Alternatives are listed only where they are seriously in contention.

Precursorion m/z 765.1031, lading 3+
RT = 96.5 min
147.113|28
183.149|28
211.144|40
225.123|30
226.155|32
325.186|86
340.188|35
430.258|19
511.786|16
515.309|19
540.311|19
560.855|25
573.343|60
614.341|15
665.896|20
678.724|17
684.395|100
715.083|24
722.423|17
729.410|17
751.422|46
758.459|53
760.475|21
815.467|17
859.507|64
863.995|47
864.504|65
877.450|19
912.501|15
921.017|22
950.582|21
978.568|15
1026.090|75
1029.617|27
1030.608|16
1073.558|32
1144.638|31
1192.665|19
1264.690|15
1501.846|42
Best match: [Carbamyl]-SLPLNPKPFLNGLTGKPVMVK
Confidence: high
Other contenders: n/a
PTMs: carbamylation on the N-terminus | Chemical formula: C106H177N27O27S | Error: -6.7 ppm | Intensity explained: 27% | Protein match: Small nuclear ribonucleoprotein F (SNRPF, P62306) | Location: 2-22 | Species: Homo sapiens | Measured neutral mass: 2292.287 Da | Order not shown by the fragments: S1-N11, G12-L13, G15-K16, P17-V20
Peak identities:
  147.113 y(1)
  573.343 y(5)
  758.459 y(7)
  859.507 y(8)
  430.258 y(8)++
  1029.617 y(10)
  515.309 y(10)++
  325.186 int(PLN)

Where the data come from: Species sampled: Homo sapiens. Experimental condition: strain: NB4; material: cells; medium: RPMI-1640; method: label-free nanoLC-MS/MS, Q Exactive, Top10 HCD. Digestion: trypsin. Precursor fragmentation: HCD.